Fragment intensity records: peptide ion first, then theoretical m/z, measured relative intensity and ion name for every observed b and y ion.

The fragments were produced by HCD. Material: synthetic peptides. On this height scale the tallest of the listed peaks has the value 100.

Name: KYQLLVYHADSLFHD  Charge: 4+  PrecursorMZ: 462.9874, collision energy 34
  134.045 (29) y1
  210.616 (4) b3++
  271.104 (82) y2
  292.166 (15) b2
  418.172 (22) y3
  420.224 (57) b3
  471.209 (100) y8++
  523.295 (1) b8++
  531.256 (3) y4
  533.308 (80) b4
  552.741 (46) y9++
  602.275 (43) y10++
  616.327 (3) b10++
  618.288 (8) y5
  646.392 (10) b5
  658.817 (11) y11++
  733.315 (13) y6
  804.352 (33) y7
  941.411 (12) y8
  1104.474 (2) y9

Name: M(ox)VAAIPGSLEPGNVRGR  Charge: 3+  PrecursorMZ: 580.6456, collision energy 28
  247.111 (11) b2
  318.148 (12) b3
  378.217 (5) y7++
  389.185 (15) b4
  502.269 (4) b5
  571.307 (4) y11++
  619.834 (100) y12++
  676.376 (14) y13++
  711.894 (25) y14++
  747.413 (50) y15++
  755.427 (4) y7
  796.947 (4) y16++

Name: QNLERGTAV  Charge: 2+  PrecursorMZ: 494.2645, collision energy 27
  118.086 (74) y1
  189.123 (66) y2
  243.109 (34) b2
  290.171 (3) y3
  347.193 (3) y4
  356.193 (9) b3
  373.214 (8) y7++
  400.206 (14) b7++
  435.725 (31) b8++
  503.294 (39) y5
  632.336 (76) y6
  641.337 (4) b5
  698.358 (3) b6
  745.420 (100) y7
  799.406 (19) b7
  859.463 (39) y8
  870.443 (27) b8

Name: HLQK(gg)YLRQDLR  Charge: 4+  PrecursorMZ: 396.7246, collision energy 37
  175.119 (35) y1
  251.150 (41) b2
  288.203 (100) y2
  344.198 (2) y5++
  379.209 (6) b3
  400.741 (21) y6++
  403.230 (10) y3
  482.272 (19) y7++
  531.289 (8) y4